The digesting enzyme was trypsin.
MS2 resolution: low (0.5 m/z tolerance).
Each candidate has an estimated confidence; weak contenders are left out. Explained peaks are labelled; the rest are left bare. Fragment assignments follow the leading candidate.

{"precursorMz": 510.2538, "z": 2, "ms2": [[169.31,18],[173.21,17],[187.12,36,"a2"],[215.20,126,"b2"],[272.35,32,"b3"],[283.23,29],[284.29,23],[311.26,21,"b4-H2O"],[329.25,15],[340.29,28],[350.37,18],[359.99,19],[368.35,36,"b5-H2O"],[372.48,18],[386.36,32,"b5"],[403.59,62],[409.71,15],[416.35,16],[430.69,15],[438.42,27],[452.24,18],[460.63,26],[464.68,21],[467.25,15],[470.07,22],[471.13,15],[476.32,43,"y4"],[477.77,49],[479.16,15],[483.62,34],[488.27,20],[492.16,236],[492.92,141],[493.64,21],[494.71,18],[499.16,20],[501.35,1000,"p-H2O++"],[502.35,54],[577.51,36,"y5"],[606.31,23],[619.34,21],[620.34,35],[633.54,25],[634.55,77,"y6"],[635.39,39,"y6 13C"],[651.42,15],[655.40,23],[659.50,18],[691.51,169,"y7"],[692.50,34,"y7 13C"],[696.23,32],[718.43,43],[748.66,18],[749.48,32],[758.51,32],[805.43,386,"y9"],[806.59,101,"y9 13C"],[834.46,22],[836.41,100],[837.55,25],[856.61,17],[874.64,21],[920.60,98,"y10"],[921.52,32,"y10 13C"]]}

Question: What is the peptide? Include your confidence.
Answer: VDGGGGTDTLK (99%)

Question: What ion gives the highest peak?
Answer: That's p-H2O++ at m/z 501.35, in other words the whole peptide after loss of water.